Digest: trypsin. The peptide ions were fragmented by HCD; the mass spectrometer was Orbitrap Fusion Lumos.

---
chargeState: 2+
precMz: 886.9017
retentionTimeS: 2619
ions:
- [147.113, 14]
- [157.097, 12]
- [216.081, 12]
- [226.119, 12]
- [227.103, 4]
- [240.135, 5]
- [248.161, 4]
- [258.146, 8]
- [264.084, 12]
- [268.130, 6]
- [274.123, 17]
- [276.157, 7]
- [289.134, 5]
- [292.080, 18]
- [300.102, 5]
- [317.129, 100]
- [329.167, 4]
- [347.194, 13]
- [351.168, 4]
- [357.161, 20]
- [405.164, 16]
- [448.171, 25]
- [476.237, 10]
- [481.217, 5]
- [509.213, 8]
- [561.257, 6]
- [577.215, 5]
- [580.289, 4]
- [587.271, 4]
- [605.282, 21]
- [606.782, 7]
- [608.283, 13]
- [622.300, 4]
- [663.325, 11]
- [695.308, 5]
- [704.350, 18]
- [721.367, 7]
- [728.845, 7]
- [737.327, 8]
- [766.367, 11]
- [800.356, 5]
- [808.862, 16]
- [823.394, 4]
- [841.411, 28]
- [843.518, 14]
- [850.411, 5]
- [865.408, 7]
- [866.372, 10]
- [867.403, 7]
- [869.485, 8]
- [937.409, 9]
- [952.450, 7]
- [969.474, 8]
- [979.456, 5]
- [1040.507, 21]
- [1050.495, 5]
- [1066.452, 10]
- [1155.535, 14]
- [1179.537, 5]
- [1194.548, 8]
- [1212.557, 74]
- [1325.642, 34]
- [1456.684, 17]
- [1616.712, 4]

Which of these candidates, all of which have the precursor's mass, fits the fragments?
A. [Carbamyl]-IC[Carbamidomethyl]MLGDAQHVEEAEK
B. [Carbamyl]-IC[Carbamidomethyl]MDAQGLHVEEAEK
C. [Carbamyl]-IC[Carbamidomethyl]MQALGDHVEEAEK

Answer: A

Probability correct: 0.85
What each peak is: 147.113 is y1 +K; 276.157 is y2 +E; 347.194 is y3 +A; 476.237 is y4 +E; 605.282 is y5 +E; 704.350 is y6 +V; 841.411 is y7 +H; 969.474 is y8 +Q; 1040.507 is y9 +A; 1155.535 is y10 +D; 1212.557 is y11 +G; 606.782 is y11++; 1325.642 is y12 +L; 663.325 is y12++; 1456.684 is y13 +M; 728.845 is y13++; 1616.712 is y14 +C[Carbamidomethyl]; 808.862 is y14++; 157.097 is b1 +[Carbamyl]-I; 317.129 is b2 +C[Carbamidomethyl]; 448.171 is b3 +M; 561.257 is b4 +L; 258.146 is y2-H2O; 587.271 is y5-H2O; 823.394 is y7-H2O; 952.450 is y8-NH3; 1194.548 is y11-H2O; 289.134 is a2; 264.084 is internal-C[Carbamidomethyl]M-CO; 292.080 is internal-C[Carbamidomethyl]M; 405.164 is internal-C[Carbamidomethyl]ML